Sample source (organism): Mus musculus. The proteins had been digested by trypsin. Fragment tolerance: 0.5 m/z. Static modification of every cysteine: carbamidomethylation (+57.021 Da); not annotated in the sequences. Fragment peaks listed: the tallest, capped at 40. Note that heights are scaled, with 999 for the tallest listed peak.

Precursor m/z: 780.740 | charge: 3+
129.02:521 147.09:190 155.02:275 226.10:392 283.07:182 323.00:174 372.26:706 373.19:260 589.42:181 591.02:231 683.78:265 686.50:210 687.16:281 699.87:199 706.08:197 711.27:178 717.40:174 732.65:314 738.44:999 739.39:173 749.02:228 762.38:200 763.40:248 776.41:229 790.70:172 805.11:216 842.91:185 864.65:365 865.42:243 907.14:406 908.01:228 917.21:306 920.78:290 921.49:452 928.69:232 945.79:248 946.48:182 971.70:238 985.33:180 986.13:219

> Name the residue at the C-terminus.
Lysine, written K.

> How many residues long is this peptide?
It contains 27 residues.

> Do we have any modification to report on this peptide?
No modification to report.

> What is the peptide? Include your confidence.
GAPGPAGPKGSPGEAGRPGEAGLPGAK [confident]

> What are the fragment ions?
129.02 b2, 147.09 y1, 226.10 b3, 283.07 b4, 372.26 y4, 591.02 y13 2+, 683.78 y15 2+, 706.08 y24 3+, 732.65 y16 2+, 738.44 y25 3+, 762.38 b18-H2O 2+ or a10, 864.65 b20 2+, 917.21 y20 2+, 928.69 b22 2+, 945.79 y21 2+, 946.48 a12, 985.33 b23 2+

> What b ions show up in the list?
b2, b3, b4, b20, b22 and b23.

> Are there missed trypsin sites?
The number of missed sites is 1: after K9.